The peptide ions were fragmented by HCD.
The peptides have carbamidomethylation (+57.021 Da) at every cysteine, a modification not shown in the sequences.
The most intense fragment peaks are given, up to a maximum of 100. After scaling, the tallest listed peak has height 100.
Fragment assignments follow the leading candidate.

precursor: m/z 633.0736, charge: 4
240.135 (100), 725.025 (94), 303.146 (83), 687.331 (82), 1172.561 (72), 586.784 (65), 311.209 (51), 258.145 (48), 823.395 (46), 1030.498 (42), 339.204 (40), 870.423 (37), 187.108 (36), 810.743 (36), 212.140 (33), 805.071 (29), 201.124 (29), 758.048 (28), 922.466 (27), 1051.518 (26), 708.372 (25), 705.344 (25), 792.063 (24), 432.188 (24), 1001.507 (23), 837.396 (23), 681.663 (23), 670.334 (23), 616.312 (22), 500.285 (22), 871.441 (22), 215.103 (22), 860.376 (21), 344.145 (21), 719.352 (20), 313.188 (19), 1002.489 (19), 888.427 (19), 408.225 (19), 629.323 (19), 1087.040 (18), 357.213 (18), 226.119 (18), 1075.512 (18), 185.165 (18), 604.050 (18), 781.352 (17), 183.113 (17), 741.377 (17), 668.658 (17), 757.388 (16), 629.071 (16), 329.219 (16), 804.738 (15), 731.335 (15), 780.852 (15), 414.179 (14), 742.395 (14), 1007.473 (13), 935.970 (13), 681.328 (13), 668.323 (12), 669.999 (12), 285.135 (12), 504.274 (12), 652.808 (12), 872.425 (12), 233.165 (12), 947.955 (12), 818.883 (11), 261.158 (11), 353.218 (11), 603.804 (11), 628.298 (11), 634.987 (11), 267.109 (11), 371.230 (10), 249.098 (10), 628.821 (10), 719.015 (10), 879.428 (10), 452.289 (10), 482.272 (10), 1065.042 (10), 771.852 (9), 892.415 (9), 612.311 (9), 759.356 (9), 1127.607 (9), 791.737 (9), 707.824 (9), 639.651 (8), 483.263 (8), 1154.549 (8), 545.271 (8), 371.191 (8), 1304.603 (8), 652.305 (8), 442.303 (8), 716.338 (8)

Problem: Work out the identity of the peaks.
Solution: 303.15 [y2] | 432.19 [y3] | 545.27 [y4] | 616.31 [y5] | 731.34 [y6] | 860.38 [y7] | 1075.51 [y9] | 1172.56 [y10] | 586.78 [y10(2+)] | 652.31 [y11(2+)] | 716.34 [y12(2+)] | 780.85 [y13(2+)] | 837.40 [y14(2+)] | 668.32 [y17(3+)] | 1030.50 [y18(2+)] | 687.33 [y18(3+)] | 1087.04 [y19(2+)] | 725.03 [y19(3+)] | 758.05 [y20(3+)] | 791.74 [y21(3+)] | 810.74 [y22(3+)] | 258.15 [b3] | 357.21 [b4] | 285.14 [y2-H2O] | 414.18 [y3-H2O] | 1154.55 [y10-H2O] | 707.82 [y12-NH3(2+)] | 771.85 [y13-H2O(2+)] | 240.14 [b3-H2O] | 339.20 [b4-H2O] | 452.29 [b5-H2O] | 329.22 [a4] | 628.82 [precursor-NH3(4+)] | 183.11 [int(TV-H2O)] | 201.12 [int(TV)] | 249.10 [int(EH-H2O)] | 267.11 [int(EH)] | 313.19 [int(PSK)] | 353.22 [int(KLE-H2O)] | 371.19 [int(LEQ)] | 371.23 [int(KLE)] | 628.30 [int(PSKEDA)] | 629.07 [precursor-NH3(4+) iso1] | 629.32 [precursor-NH3(4+) iso2] | 652.81 [y11(2+) iso1] | 668.66 [y17(3+) iso1] | 781.35 [y13(2+) iso1]

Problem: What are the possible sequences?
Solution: VGTVIGSNKLEQMPSKEDAIEHF (prob. 99%)

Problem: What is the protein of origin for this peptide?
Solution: Poly [ADP-ribose] polymerase 1 (PARP1, P09874), residues 592 to 614.

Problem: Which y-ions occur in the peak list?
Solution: y2, y3, y4, y5, y6, y7, y9, y10, y11, y12, y13, y14, y17, y18, y19, y20, y21 and y22.

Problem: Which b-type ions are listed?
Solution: b3 and b4.

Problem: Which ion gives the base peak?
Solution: Assignment for m/z 240.135: b3-H2O, i.e. the first 3 residues (VGT), charge 1+ after loss of water.